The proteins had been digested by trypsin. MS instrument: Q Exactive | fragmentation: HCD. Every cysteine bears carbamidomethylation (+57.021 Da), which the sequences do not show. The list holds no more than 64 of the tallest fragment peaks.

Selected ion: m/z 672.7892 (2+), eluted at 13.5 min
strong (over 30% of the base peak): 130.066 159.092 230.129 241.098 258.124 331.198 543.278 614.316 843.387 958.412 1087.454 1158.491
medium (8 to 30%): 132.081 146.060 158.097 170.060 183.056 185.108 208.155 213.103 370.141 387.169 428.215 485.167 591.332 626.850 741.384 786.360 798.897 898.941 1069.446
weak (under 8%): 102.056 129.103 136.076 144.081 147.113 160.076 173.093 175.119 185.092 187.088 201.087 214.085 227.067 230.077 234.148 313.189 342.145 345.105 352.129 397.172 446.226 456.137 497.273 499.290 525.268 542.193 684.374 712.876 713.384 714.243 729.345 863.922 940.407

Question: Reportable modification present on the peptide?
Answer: Yep: formylation on S10.

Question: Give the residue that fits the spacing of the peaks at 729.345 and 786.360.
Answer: The match is glycine (G): gap 57.015, residue mass 57.021.

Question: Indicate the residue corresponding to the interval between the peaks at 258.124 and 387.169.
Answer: Taking the difference yields 129.045, in agreement with glutamate (E), residue mass 129.043.

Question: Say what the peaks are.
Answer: {"y1": 147.11, "y2": 234.15, "y3": 331.20, "y4": 446.23, "y5": 543.28, "y6": 614.32, "y7": 729.35, "y8": 786.36, "y9": 843.39, "y10": 958.41, "y11": 1087.45, "y12": 1158.49, "b2": 258.12, "b3": 387.17, "y1-H2O": 129.10, "y3-H2O": 313.19, "y4-H2O": 428.22, "y5-H2O": 525.27, "y10-H2O": 940.41, "y11-H2O": 1069.45, "a2": 230.13, "int AE-CO": 173.09, "int PS": 185.09, "int AE": 201.09, "int DGG": 230.08, "int DGGD": 345.11, "int PS(+27.99)PS": 397.17, "imm. E": 102.06, "imm. W": 159.09}

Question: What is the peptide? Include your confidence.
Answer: WAEDGGDAPS(+27.99)PSK (90%)

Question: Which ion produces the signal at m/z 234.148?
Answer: m/z 234.148 represents y2, namely the last 2 residues (SK), charge 1+.